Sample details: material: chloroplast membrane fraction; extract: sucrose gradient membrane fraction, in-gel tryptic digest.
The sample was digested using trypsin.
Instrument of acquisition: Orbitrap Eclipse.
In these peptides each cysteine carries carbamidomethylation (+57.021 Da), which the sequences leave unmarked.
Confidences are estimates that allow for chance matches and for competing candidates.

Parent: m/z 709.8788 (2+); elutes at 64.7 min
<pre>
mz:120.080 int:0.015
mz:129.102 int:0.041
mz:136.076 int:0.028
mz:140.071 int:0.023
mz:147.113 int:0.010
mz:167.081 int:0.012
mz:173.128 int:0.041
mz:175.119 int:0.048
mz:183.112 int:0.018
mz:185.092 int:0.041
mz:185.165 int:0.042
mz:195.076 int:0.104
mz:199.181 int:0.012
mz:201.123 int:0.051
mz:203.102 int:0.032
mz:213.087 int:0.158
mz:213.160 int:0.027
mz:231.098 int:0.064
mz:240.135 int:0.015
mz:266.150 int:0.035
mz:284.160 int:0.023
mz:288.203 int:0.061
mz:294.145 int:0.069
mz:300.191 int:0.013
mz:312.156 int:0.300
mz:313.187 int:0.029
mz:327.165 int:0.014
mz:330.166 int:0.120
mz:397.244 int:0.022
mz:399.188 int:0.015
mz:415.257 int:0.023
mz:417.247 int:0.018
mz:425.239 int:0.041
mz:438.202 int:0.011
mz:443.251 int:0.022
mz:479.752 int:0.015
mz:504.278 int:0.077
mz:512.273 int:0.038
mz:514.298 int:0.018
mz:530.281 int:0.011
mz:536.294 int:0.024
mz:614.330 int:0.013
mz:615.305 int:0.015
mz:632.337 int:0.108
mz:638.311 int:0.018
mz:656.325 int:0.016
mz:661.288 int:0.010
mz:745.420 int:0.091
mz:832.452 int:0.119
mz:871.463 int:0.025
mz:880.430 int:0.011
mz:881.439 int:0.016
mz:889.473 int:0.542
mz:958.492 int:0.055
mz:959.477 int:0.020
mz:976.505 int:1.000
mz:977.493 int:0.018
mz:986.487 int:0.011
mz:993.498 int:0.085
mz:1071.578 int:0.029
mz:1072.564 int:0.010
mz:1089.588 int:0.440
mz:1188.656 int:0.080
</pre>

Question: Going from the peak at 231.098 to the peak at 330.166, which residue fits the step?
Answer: The spacing of 99.068 matches valine (V), whose residue mass is 99.068.

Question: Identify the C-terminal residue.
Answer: Arginine (R)

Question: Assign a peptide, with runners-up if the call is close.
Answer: ETVLSGSLQSELR (0.99)

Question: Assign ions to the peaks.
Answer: 976.505 -> y(9); 889.473 -> y(8); 1089.588 -> y(10); 312.156 -> b(3)-H2O; 213.087 -> b(2)-H2O; 330.166 -> b(3); 832.452 -> y(7); 632.337 -> y(5); 745.420 -> y(6); 1188.656 -> y(11); 504.278 -> y(4); 231.098 -> b(2); 288.203 -> y(2); 958.492 -> y(9)-H2O; 201.123 -> int TV; 175.119 -> y(1); 185.165 -> int VL-CO; 425.239 -> b(4)-H2O; 173.128 -> int TV-CO; 512.273 -> b(5)-H2O; 203.102 -> a(2); 1071.578 -> y(10)-H2O; 213.160 -> int VL; 871.463 -> y(8)-H2O; 536.294 -> y(10)-H2O²⁺; 415.257 -> a(4); 443.251 -> b(4); 959.477 -> y(9)-NH3; 183.112 -> int TV-H2O; 417.247 -> y(3); 656.325 -> b(7)-H2O; 479.752 -> y(9)-H2O²⁺; 615.305 -> y(5)-NH3; 300.191 -> int VLS; 614.330 -> y(5)-H2O; 530.281 -> b(5); 1072.564 -> y(10)-NH3